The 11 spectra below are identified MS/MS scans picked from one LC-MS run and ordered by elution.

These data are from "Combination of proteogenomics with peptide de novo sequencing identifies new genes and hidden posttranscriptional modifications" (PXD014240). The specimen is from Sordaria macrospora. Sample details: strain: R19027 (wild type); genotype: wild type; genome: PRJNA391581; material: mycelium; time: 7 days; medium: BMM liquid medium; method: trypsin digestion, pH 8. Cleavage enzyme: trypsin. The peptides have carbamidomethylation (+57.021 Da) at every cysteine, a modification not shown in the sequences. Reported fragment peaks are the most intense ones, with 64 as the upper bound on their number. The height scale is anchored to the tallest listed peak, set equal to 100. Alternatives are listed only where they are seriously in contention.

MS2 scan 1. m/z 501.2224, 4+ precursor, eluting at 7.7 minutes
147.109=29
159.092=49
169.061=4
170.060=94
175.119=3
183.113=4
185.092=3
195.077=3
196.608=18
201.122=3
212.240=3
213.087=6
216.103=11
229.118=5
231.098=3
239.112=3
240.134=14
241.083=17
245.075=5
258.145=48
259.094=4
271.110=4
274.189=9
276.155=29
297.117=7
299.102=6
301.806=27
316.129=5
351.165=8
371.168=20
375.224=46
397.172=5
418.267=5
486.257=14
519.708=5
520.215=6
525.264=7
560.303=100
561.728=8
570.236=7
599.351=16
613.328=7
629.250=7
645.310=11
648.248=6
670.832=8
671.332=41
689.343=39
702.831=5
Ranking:
1. WEETHKEDEEEGQVEK, probability 90%
PTMs: none
Elemental formula: C84H124N22O35
Backbone bonds with an ion: 5 of 15
Fragment annotation: [(159.092, "imm. W"), (201.122, "internal VE-CO"), (213.087, "internal ET-H2O"), (229.118, "internal VE"), (231.098, "internal ET"), (239.112, "internal TH"), (241.083, "internal EE-H2O"), (245.075, "internal ED"), (258.145, "y2-H2O"), (259.094, "internal EE"), (276.155, "y2"), (316.129, "b2"), (375.224, "y3"), (486.257, "y4-NH3"), (519.708, "b8-NH3^2"), (560.303, "y5"), (671.332, "y6-H2O"), (689.343, "y6")]

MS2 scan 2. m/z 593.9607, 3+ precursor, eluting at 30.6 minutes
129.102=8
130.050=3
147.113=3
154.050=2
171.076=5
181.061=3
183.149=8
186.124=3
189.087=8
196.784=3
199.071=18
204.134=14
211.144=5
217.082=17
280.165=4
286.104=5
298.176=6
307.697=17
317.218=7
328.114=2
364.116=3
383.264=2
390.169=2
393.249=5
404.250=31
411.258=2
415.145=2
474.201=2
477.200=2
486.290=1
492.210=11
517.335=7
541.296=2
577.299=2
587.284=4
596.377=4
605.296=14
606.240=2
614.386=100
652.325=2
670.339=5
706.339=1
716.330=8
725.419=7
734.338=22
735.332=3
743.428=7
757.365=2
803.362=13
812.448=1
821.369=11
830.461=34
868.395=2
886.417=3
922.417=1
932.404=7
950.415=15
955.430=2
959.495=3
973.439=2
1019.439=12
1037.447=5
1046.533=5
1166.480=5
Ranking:
1. KSM(ox)ELESESEPISLGK, probability 99%
PTMs: oxidation on M3
Elemental formula: C74H126N18O30S
Backbone bonds with an ion: 12 of 15
Fragment annotation: [(129.102, "y1-H2O"), (147.113, "y1"), (183.149, "internal PI-CO"), (186.124, "y2-H2O"), (189.087, "internal ES-CO"), (199.071, "internal ES-H2O"), (204.134, "y2"), (211.144, "internal PI"), (217.082, "internal ES"), (280.165, "internal PIS-H2O"), (298.176, "internal PIS"), (307.697, "y6^2"), (317.218, "y3"), (364.116, "internal SM(ox)E"), (390.169, "internal M(ox)EL"), (404.250, "y4"), (411.258, "internal PISL"), (474.201, "b4-H2O"), (477.200, "internal SM(ox)EL"), (492.210, "b4"), (517.335, "y5"), (541.296, "b5-CH4SO"), (577.299, "a5"), (587.284, "b5-H2O"), (596.377, "y6-H2O"), (605.296, "b5"), (614.386, "y6"), (670.339, "b6-CH4SO"), (706.339, "a6"), (716.330, "b6-H2O"), (725.419, "y7-H2O"), (734.338, "b6"), (743.428, "y7"), (803.362, "b7-H2O"), (812.448, "y8-H2O"), (821.369, "b7"), (830.461, "y8"), (886.417, "b8-CH4SO"), (922.417, "a8"), (932.404, "b8-H2O"), (950.415, "b8"), (959.495, "y9"), (973.439, "b9-CH4SO"), (1019.439, "b9-H2O"), (1037.447, "b9"), (1046.533, "y10"), (1166.480, "b10")]

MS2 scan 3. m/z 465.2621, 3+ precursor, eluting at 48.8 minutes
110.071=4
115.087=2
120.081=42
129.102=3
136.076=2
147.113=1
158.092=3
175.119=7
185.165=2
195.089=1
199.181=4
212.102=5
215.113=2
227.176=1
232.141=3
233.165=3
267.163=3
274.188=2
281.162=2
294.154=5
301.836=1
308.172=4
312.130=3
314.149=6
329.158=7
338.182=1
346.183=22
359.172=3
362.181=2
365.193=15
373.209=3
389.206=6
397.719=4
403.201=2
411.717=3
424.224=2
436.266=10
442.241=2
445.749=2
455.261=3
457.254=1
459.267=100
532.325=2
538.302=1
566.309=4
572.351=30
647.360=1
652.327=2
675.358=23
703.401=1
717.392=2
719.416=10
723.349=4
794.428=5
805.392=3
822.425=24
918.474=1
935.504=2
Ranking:
1. GIHGVPNFIINGR, probability 99%
PTMs: none
Elemental formula: C63H100N20O16
Backbone bonds with an ion: 9 of 12
Fragment annotation: [(110.071, "imm. H"), (120.081, "imm. F"), (158.092, "y1-NH3"), (175.119, "y1"), (195.089, "internal HG"), (199.181, "internal II-CO"), (212.102, "internal PN"), (215.113, "y2-NH3"), (227.176, "internal II"), (232.141, "y2"), (281.162, "b6^2"), (294.154, "internal HGV"), (308.172, "b3"), (329.158, "y3-NH3"), (338.182, "b7^2"), (346.183, "y3"), (359.172, "internal PNF"), (365.193, "b4"), (403.201, "b8-NH3^2"), (411.717, "b8^2"), (442.241, "y4-NH3"), (459.267, "y4"), (572.351, "y5"), (647.360, "a7"), (675.358, "b7"), (719.416, "y6"), (794.428, "a8"), (805.392, "b8-NH3"), (822.425, "b8"), (935.504, "b9")]

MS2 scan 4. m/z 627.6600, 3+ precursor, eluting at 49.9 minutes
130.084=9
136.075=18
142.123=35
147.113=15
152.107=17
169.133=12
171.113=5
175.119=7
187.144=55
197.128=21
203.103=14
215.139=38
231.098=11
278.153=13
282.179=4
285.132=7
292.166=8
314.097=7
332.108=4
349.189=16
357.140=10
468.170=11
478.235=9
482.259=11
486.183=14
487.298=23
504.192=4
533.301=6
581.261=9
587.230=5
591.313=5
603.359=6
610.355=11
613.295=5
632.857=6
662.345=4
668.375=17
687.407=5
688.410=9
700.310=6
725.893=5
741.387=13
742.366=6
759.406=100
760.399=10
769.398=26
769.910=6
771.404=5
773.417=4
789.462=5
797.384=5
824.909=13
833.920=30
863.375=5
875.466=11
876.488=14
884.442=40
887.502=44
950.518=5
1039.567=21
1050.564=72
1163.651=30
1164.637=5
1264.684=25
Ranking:
1. LTESDATLYKPALEAMK, probability 99%
PTMs: none
Elemental formula: C83H137N19O28S
Backbone bonds with an ion: 16 of 16
Fragment annotation: [(130.084, "y1-NH3"), (136.075, "imm. Y"), (147.113, "y1"), (187.144, "a2"), (197.128, "b2-H2O"), (203.103, "internal TE-CO"), (215.139, "b2"), (231.098, "internal TE"), (278.153, "y2"), (282.179, "internal PAL"), (292.166, "internal YK"), (314.097, "internal ESD-H2O"), (332.108, "internal ESD"), (349.189, "y3"), (478.235, "y4"), (482.259, "internal PALEA"), (591.313, "y5"), (632.857, "y11^2"), (662.345, "y6"), (668.375, "y12^2"), (700.310, "b7-H2O"), (725.893, "y13^2"), (741.387, "y7-H2O"), (759.406, "y7"), (760.399, "y14-H2O^2"), (769.398, "y14^2"), (824.909, "y15-H2O^2"), (833.920, "y15^2"), (884.442, "y16^2"), (887.502, "y8"), (1050.564, "y9"), (1163.651, "y10"), (1264.684, "y11")]

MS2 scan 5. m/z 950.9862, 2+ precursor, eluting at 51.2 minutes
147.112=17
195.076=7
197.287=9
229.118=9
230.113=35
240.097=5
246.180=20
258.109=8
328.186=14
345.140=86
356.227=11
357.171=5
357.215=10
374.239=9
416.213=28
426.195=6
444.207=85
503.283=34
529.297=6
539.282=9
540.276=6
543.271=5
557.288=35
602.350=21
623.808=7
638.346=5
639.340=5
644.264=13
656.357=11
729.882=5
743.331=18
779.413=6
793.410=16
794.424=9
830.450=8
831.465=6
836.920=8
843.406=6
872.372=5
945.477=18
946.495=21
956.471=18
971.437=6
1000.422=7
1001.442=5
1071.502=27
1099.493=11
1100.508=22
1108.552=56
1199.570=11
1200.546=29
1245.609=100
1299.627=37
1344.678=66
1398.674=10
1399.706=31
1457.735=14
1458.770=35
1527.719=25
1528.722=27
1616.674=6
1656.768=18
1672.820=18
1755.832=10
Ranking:
1. TQDVIVHYDEVVEQVK, probability 99%
PTMs: none
Elemental formula: C84H133N21O29
Backbone bonds with an ion: 14 of 15
Fragment annotation: [(147.112, "y1"), (229.118, "internal EV"), (230.113, "b2"), (240.097, "internal EQ-H2O"), (246.180, "y2"), (258.109, "internal EQ"), (328.186, "internal DVI"), (345.140, "b3"), (356.227, "y3-H2O"), (357.215, "y3-NH3"), (374.239, "y3"), (416.213, "a4"), (426.195, "b4-H2O"), (444.207, "b4"), (503.283, "y4"), (529.297, "a5"), (539.282, "b5-H2O"), (540.276, "b5-NH3"), (557.288, "b5"), (602.350, "y5"), (638.346, "b6-H2O"), (639.340, "b6-NH3"), (656.357, "b6"), (793.410, "b7"), (830.450, "y7"), (945.477, "y8"), (956.471, "b8"), (1071.502, "b9"), (1108.552, "y9"), (1200.546, "b10"), (1245.609, "y10"), (1299.627, "b11"), (1344.678, "y11"), (1398.674, "b12"), (1457.735, "y12"), (1527.719, "b13"), (1528.722, "b13+i")]

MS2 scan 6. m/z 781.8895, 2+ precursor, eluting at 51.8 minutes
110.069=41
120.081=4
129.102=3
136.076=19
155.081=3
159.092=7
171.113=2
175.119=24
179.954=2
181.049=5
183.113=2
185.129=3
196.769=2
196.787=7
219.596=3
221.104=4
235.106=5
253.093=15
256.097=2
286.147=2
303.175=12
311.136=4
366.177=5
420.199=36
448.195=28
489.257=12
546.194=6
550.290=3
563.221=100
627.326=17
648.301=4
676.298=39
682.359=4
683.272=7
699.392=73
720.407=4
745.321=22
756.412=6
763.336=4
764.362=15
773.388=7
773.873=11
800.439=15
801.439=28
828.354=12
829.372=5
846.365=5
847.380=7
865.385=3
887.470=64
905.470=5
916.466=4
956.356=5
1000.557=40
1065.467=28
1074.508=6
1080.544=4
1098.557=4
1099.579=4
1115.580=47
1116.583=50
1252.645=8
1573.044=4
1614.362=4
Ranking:
1. (pyro)-QAQHDLSTPLWQR, probability 99%
PTMs: cyclisation to pyroglutamate on the N-terminus
Elemental formula: C69H103N21O21
Backbone bonds with an ion: 9 of 12
Fragment annotation: [(110.069, "imm. H"), (155.081, "a2"), (159.092, "imm. W"), (175.119, "y1"), (253.093, "internal HD"), (286.147, "y2-NH3"), (303.175, "y2"), (311.136, "b3"), (366.177, "internal HDL"), (420.199, "a4"), (448.195, "b4"), (489.257, "y3"), (546.194, "b5-NH3"), (563.221, "b5"), (676.298, "b6"), (682.359, "y5-NH3"), (699.392, "y5"), (745.321, "b7-H2O"), (763.336, "b7"), (773.388, "precursor-NH3^2"), (800.439, "y6"), (846.365, "b8-H2O"), (887.470, "y7"), (1000.557, "y8"), (1074.508, "b10"), (1098.557, "y9-NH3"), (1115.580, "y9"), (1116.583, "y9+i"), (1252.645, "y10")]

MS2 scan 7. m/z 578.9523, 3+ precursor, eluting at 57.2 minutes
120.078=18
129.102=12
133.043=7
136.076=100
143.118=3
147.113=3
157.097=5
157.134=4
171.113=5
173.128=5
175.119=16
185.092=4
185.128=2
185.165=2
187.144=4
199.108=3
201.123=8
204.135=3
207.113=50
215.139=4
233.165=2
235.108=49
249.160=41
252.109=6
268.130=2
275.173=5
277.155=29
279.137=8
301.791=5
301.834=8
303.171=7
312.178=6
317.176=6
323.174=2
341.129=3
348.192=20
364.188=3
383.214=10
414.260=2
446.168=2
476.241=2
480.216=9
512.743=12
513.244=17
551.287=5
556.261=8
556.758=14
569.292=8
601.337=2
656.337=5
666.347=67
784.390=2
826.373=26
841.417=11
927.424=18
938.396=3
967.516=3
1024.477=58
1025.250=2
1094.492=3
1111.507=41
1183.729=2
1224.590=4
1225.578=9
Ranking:
1. YALYISPTCPWAHR, probability 99%
PTMs: only the fixed ones
Elemental formula: C81H115N21O20S
Backbone bonds with an ion: 12 of 13
Fragment annotation: [(133.043, "imm. C(cam)"), (136.076, "imm. Y"), (157.097, "internal SP-CO"), (157.134, "internal AL-CO"), (171.113, "internal PT-CO"), (173.128, "internal IS-CO"), (175.119, "y1"), (185.092, "internal SP"), (185.128, "internal AL"), (199.108, "internal PT"), (201.123, "internal IS"), (207.113, "a2"), (235.108, "b2"), (249.160, "internal LY-CO"), (277.155, "internal LY"), (312.178, "y2"), (348.192, "b3"), (364.188, "internal YIS"), (383.214, "y3"), (446.168, "internal SPTC"), (512.743, "y8^2"), (551.287, "y4-H2O"), (556.261, "y9^2"), (569.292, "y4"), (666.347, "y5"), (826.373, "y6"), (927.424, "y7"), (1024.477, "y8"), (1094.492, "y9-NH3"), (1111.507, "y9"), (1224.590, "y10")]

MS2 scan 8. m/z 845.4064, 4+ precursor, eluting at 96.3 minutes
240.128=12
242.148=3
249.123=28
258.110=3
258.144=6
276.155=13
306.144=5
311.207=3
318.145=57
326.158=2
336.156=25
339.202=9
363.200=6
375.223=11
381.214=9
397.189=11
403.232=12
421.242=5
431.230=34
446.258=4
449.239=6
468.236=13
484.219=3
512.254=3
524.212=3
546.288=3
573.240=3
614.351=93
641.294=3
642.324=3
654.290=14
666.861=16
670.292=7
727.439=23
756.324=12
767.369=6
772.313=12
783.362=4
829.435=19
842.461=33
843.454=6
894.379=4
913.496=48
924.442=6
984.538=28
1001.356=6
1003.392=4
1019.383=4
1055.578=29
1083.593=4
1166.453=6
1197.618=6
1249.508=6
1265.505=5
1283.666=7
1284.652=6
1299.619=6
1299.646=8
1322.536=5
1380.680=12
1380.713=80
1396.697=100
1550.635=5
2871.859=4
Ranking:
1. TFSLPPSVM(ox)EDCSFVGVEPPMAAADIPAAVEK, probability 95%
PTMs: oxidation on M9
Elemental formula: C149H232N34O49S3
Backbone bonds with an ion: 16 of 31
Fragment annotation: [(242.148, "internal AAV"), (249.123, "b2"), (258.110, "internal AAD"), (258.144, "y2-H2O"), (276.155, "y2"), (318.145, "b3-H2O"), (336.156, "b3"), (339.202, "internal PAAV"), (375.223, "y3"), (381.214, "internal PPSV"), (397.189, "internal PPMA"), (403.232, "internal FVGV"), (421.242, "a4"), (431.230, "b4-H2O"), (446.258, "y4"), (449.239, "b4"), (546.288, "b5"), (614.351, "y6"), (727.439, "y7"), (829.435, "b8"), (842.461, "y8"), (913.496, "y9"), (984.538, "y10"), (1055.578, "y11"), (1283.666, "y13"), (1380.713, "y14")]

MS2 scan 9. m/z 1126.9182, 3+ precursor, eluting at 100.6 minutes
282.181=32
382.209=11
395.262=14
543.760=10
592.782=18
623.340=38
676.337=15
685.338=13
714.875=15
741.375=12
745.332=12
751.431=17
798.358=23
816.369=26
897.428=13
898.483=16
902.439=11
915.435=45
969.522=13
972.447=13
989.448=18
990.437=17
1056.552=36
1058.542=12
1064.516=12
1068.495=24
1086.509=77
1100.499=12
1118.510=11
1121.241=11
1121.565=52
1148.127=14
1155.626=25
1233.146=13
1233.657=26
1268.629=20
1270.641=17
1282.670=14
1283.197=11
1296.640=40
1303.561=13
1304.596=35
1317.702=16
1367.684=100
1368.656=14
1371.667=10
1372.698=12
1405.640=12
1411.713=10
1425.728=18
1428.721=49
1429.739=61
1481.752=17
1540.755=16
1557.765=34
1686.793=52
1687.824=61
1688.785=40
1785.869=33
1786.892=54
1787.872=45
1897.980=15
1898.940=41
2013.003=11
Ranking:
1. ESGEKDVAVGNPIAILVEEGTDVSAFKDFTLK, probability 99%
PTMs: none
Elemental formula: C150H240N36O52
Backbone bonds with an ion: 19 of 31
Fragment annotation: [(282.181, "internal PIA"), (382.209, "internal GNPI"), (395.262, "internal PIAI"), (543.760, "b11^2"), (623.340, "y5"), (714.875, "y13^2"), (745.332, "b7"), (751.431, "y6"), (798.358, "b8-H2O"), (816.369, "b8"), (897.428, "b9-H2O"), (898.483, "y7"), (915.435, "b9"), (969.522, "y8"), (972.447, "b10"), (1056.552, "y9"), (1068.495, "b11-H2O"), (1086.509, "b11"), (1121.241, "precursor-NH3^3"), (1155.626, "y10"), (1270.641, "y11"), (1296.640, "b13"), (1317.702, "y25^2"), (1367.684, "b14"), (1411.713, "y13-NH3"), (1428.721, "y13"), (1540.755, "y14-NH3"), (1557.765, "y14"), (1686.793, "y15"), (1785.869, "y16"), (1898.940, "y17")]

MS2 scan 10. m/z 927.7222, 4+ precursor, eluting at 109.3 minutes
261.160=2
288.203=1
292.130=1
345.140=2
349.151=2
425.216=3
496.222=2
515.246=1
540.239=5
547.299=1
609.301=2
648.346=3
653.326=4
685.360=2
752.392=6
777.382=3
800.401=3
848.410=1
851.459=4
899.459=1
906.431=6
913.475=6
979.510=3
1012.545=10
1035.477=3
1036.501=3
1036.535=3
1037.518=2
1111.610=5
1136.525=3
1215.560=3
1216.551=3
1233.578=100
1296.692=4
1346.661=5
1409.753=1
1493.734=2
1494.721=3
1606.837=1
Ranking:
1. IFPQAQDIVVQGISEQLGYQFIPTEEETQMLR, probability 99%
PTMs: none
Elemental formula: C166H259N41O53S
Backbone bonds with an ion: 17 of 31
Fragment annotation: [(261.160, "b2"), (288.203, "y2"), (292.130, "internal YQ"), (345.140, "internal SEQ"), (349.151, "internal GYQ"), (425.216, "internal PQAQ"), (496.222, "internal GYQF"), (540.239, "internal PQAQD"), (547.299, "y4"), (648.346, "y5"), (653.326, "internal PQAQDI"), (685.360, "b6"), (777.382, "y6"), (800.401, "b7"), (906.431, "y7"), (913.475, "b8"), (1012.545, "b9"), (1035.477, "y8"), (1111.610, "b10"), (1136.525, "y9"), (1215.560, "y10-H2O"), (1216.551, "y10-NH3"), (1233.578, "y10"), (1296.692, "b12"), (1346.661, "y11"), (1493.734, "y12")]

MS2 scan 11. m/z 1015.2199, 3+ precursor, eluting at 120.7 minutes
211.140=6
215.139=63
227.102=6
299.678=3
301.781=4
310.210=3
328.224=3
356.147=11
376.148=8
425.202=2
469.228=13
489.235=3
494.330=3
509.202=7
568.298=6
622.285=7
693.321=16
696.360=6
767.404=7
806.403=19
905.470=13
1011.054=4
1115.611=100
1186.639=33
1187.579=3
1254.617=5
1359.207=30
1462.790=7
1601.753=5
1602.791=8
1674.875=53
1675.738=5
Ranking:
1. TILPEELVQAFKPDYIAPLVLALCSDK, probability 90%
PTMs: only the fixed ones
Elemental formula: C141H227N31O41S
Backbone bonds with an ion: 12 of 26
Fragment annotation: [(215.139, "b2"), (227.102, "internal PE"), (310.210, "b3-H2O"), (328.224, "b3"), (356.147, "internal PEE"), (376.148, "internal PDY"), (469.228, "internal LPEE"), (489.235, "internal PDYI"), (494.330, "internal PLVLA"), (509.202, "y4"), (568.298, "internal PEELV"), (622.285, "y5"), (693.321, "y6"), (806.403, "y7"), (905.470, "y8"), (1011.054, "y18^2"), (1115.611, "y10"), (1186.639, "y11"), (1462.790, "y13"), (1674.875, "y15")]